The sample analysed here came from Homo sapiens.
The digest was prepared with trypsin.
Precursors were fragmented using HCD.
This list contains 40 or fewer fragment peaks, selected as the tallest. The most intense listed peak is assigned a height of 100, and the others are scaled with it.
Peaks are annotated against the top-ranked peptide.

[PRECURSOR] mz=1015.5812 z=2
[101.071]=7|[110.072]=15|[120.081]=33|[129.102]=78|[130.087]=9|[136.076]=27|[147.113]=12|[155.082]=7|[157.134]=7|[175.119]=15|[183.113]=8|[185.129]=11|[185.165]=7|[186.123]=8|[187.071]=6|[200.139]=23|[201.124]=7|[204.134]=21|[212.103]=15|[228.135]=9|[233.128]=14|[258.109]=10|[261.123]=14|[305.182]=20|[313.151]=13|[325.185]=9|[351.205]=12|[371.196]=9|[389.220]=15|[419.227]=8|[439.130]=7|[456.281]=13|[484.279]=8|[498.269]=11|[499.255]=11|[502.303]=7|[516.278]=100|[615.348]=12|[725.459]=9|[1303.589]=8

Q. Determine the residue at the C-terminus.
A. Residue: lysine (K).

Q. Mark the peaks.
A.
imm(F) 120.081
y1-H2O 129.102
y1-NH3 130.087
y1 147.113
a2 157.134
b2 185.129
y2-H2O 186.123
int(EG) 187.071
y2 204.134
int(PN) 212.103
int(AEG) 258.109
y3 305.182
int(PNT) 313.151
b4 371.196
y4 419.227
a5 456.281
b5 484.279
y5-H2O 498.269
y5-NH3 499.255
y5 516.278
y6 615.348
b7 725.459

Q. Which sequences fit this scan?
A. LAEGLKLTLDTIFVPNTGK, very high, 99%

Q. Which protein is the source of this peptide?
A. Non-selective voltage-gated ion channel VDAC3 (VDAC3, Q9Y277), residues 91 to 109.

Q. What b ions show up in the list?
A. b2, b4, b5 and b7.